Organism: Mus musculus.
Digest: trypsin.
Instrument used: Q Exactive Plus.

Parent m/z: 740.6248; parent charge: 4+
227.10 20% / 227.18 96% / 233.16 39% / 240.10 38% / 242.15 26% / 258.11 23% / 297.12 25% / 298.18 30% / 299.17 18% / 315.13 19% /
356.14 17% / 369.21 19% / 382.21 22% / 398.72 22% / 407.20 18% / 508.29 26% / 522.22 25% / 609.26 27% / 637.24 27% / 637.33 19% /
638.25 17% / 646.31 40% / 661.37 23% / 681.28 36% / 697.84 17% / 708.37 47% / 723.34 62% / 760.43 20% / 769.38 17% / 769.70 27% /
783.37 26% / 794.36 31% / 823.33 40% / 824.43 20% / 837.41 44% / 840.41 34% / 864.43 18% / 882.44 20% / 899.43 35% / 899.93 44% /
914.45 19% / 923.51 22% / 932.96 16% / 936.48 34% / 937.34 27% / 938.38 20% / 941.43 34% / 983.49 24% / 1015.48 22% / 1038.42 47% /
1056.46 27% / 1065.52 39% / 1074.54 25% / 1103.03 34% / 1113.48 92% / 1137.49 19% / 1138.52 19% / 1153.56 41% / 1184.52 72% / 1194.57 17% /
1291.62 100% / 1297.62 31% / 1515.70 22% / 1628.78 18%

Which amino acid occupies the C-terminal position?
Residue: arginine (R).

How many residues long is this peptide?
It has 27 residues.

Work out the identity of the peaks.
508.29 -> y4 | 637.33 -> y5 | 708.37 -> y6 | 837.41 -> y7 | 936.48 -> y8 | 1065.52 -> y9 | 1194.57 -> y10 | 1291.62 -> y11 | 646.31 -> y11²⁺ | 1515.70 -> y13 | 1628.78 -> y14 | 864.43 -> y15²⁺ | 932.96 -> y16²⁺ | 1103.03 -> y20²⁺ | 1153.56 -> y21²⁺ | 769.38 -> y21³⁺ | 227.18 -> b2 | 297.12 -> int. EQG-H2O | 299.17 -> int. QGI | 315.13 -> int. EQG | 356.14 -> int. PEE | 369.21 -> int. ITGP

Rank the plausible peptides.
LLEQGITGPEGHVLSHPEEVEAEAVYR
Match confidence: near certain
Close rivals: none close

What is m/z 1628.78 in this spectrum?
You are looking at y14 at m/z 1628.78, which corresponds to the last 14 residues (LSHPEEVEAEAVYR), charge 1+.

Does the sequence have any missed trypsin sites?
No.

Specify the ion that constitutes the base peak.
The m/z 1291.62 peak is y11, meaning the last 11 residues (PEEVEAEAVYR), charge 1+.

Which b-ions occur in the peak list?
b2.